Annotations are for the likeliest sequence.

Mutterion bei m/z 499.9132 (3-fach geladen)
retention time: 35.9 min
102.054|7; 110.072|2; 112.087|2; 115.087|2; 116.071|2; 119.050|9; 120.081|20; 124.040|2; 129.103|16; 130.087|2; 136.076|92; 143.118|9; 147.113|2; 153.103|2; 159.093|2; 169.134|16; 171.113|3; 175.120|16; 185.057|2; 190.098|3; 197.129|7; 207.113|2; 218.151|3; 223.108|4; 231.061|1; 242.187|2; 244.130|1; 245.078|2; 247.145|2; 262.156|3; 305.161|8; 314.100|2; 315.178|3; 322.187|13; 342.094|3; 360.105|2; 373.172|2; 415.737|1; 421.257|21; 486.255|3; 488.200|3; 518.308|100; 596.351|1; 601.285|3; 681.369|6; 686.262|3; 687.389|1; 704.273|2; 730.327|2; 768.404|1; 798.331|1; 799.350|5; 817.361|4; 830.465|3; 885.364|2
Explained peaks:
m/z 175.12: y1
m/z 322.19: y2
m/z 421.26: y3
m/z 518.31: y4
m/z 681.37: y5
m/z 768.40: y6
m/z 242.19: b2
m/z 486.26: b4
m/z 601.29: b5
m/z 730.33: b6
m/z 817.36: b7
m/z 305.16: y2-NH3
m/z 799.35: b7-H2O
m/z 169.13: PV-CO internal
m/z 197.13: PV internal
m/z 231.06: DD internal
m/z 245.08: ED internal
m/z 247.15: VF internal
m/z 342.09: EDD-H2O internal
m/z 360.11: EDD internal
m/z 373.17: KED internal
m/z 488.20: KEDD internal
m/z 102.05: Imm-E
m/z 112.09: Imm-R-NH3
m/z 120.08: Imm-F
m/z 136.08: Imm-Y
Proposed sequence: IKEDDESYPVFR
Conf.: 0.99
Other contenders: none
Mods: none
Molecular formula: C67H100N16O23
Mass error: +2.0 ppm
Share of listed intensity explained: 79%
Bond coverage: 9 of 11
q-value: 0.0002
Order not fixed by the main ion series: I1-K2, E3-D4

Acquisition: Recorded for this sample: organism: Treponema pedis; material: cell pellet. Protease for the digest: trypsin. Which instrument? Q Exactive.